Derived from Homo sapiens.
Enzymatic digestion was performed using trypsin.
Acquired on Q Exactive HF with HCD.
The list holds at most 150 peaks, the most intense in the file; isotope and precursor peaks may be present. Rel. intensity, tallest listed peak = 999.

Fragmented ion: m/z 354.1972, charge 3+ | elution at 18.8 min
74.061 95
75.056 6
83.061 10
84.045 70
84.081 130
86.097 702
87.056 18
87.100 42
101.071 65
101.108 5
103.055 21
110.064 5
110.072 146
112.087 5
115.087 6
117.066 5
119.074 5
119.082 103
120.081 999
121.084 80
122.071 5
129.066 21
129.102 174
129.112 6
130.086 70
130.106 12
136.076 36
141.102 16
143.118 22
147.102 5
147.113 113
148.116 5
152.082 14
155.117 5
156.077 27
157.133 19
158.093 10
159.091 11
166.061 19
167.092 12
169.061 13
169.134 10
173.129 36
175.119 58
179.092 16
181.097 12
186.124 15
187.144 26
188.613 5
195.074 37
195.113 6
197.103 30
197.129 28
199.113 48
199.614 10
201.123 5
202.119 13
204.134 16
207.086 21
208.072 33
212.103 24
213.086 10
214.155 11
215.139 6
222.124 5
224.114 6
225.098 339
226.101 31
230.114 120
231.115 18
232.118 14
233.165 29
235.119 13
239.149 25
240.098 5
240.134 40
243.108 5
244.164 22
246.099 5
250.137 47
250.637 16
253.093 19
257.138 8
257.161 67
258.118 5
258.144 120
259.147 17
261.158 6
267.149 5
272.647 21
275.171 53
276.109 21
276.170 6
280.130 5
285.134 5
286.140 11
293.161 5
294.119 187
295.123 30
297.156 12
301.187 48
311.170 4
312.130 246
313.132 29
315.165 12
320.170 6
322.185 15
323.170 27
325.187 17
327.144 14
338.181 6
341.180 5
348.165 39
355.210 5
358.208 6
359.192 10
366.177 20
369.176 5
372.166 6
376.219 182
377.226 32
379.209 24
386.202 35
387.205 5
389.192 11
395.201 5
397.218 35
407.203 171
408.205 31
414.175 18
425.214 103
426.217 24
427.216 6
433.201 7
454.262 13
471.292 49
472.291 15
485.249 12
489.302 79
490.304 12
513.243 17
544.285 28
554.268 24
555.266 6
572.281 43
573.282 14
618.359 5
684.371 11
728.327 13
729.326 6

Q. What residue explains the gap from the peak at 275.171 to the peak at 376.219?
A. It works out to 101.048, which fits threonine (T) (residue mass 101.048).

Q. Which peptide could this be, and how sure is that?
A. SHSLFLTQK
Posterior probability: 99%

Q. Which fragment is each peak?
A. y1 2+ = 74.061; imm. Q-NH3 = 84.045; imm. K-NH3 = 84.081; imm. L/I = 86.097; imm. L/I isotope = 87.100; imm. Q = 101.071; imm. K = 101.108; imm. H = 110.072; imm. F = 120.081; imm. F isotope = 121.084; y1-H2O = 129.102; y1-NH3 = 130.086; y1-H2O isotope = 130.106; y1 = 147.113; y1 isotope = 148.116; int. SL-CO = 173.129; int. LT-CO = 187.144; y3 2+ = 188.613; a2 = 197.103; int. LT-H2O = 197.129; int. SL = 201.123; int. TQ-CO = 202.119; b2-H2O = 207.086; int. TQ-H2O = 212.103; int. LT = 215.139; b2 = 225.098; b2 isotope = 226.101; int. TQ = 230.114; int. TQ isotope = 231.115; int. LF-CO = 233.165; y2-H2O = 257.161; y2-NH3 = 258.144; y2-NH3 isotope = 259.147; int. LF = 261.158; y2 = 275.171; b3-H2O = 294.119; b3-H2O isotope = 295.123; b3 = 312.130; b3 isotope = 313.132; int. HSL-H2O = 320.170; y8 3+ = 325.187; int. HSL = 338.181; y3-H2O = 358.208; y3-NH3 = 359.192; y3 = 376.219; y3 isotope = 377.226; a4 = 397.218; b4-H2O = 407.203; b4-H2O isotope = 408.205; b4 = 425.214; b4 isotope = 426.217; b4 2nd isotope = 427.216; y4-H2O = 471.292; y4-H2O isotope = 472.291; int. HSLF = 485.249; y4 = 489.302; y4 isotope = 490.304; a5 = 544.285; b5-H2O = 554.268; b5-H2O isotope = 555.266; b5 = 572.281; b5 isotope = 573.282; y5-H2O = 618.359